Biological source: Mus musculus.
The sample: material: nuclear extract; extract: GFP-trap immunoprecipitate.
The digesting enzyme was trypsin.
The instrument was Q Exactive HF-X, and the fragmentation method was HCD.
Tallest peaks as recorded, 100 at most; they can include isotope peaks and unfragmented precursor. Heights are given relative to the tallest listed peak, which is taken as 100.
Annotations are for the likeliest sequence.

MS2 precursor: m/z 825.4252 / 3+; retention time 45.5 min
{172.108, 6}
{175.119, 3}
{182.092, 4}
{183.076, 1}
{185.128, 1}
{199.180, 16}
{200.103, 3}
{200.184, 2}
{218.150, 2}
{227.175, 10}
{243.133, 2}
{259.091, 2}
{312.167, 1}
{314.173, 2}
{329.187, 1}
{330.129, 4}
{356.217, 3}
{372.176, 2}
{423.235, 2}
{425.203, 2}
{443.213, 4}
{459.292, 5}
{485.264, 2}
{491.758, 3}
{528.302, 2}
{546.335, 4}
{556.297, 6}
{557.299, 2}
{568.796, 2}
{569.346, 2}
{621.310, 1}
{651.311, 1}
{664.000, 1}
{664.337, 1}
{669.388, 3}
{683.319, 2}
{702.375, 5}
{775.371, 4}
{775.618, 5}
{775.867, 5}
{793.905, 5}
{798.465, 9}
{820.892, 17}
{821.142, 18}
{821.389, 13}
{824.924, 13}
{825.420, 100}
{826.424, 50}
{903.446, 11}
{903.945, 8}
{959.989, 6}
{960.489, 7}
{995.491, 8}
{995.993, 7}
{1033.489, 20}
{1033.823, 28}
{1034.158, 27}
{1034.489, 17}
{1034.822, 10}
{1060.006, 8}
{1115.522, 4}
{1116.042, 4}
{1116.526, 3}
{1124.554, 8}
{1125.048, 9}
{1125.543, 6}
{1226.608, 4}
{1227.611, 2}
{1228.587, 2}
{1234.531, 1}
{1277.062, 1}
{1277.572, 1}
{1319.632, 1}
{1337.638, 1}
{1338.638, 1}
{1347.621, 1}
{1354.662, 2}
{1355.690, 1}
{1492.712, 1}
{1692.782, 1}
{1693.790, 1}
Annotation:
- 218.150: y2
- 459.292: y4
- 702.375: y7
- 1226.608: y13
- 1354.662: y14
- 1692.782: y17
- 903.446: y18^2
- 959.989: y19^2
- 1124.554: y22^2
- 227.175: b2
- 356.217: b3
- 485.264: b4
- 556.297: b5
- 669.388: b6
- 314.173: y6-H2O^2
- 1337.638: y14-NH3
- 1116.042: y22-NH3^2
- 199.180: a2
- 528.302: a5
- 825.420: p^3
- 200.103: internal-AAG
- 330.129: internal-EEA
- 372.176: internal-LEE
- 443.213: internal-LEEA
- 200.184: a2+i
- 557.299: b5+i
- 903.945: y18^2+i
- 960.489: y19^2+i
- 1125.048: y22^2+i
- 1125.543: y22^2+2i
- 1227.611: y13+i
- 1338.638: y14-NH3+i
- 1693.790: y17+i
Call: LLEEALISNHQAAGSTHGADLQAK (0.90)
Modifications: none | Formula: C105H172N32O37 | Precursor error: -0.9 ppm | Species: Mus musculus